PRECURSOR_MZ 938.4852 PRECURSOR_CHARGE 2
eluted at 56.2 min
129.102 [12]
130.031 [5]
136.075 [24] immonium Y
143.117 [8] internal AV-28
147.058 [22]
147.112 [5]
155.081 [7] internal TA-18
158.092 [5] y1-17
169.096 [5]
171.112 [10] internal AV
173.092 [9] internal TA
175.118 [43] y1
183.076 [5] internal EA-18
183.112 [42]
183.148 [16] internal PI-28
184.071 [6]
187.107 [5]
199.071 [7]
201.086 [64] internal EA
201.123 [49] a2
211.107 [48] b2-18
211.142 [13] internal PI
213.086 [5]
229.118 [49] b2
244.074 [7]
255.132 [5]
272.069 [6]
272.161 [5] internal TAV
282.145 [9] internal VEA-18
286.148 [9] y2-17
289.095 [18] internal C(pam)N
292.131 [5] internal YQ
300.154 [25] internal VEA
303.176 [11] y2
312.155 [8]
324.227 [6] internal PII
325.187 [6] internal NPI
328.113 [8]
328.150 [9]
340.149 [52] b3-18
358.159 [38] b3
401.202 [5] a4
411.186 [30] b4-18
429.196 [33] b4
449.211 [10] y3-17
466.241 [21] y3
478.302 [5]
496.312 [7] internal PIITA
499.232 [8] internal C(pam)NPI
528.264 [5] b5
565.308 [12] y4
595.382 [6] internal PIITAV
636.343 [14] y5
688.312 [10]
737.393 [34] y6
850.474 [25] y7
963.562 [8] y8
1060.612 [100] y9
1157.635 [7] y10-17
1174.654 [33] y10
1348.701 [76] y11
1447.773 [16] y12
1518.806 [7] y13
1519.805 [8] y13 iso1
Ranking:
* EVEAVC(pam)NPIITAVYQR [good]
Mods: propionamide on C6 | Monoisotopic mass: 1874.9560 Da | Mass error: -0.1 ppm | Matched intensity: 85% | Bond coverage: 14 of 15 | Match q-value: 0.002 | Order not shown by the fragments: E1-V2

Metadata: The digestion used trypsin. The data were collected using HCD fragmentation.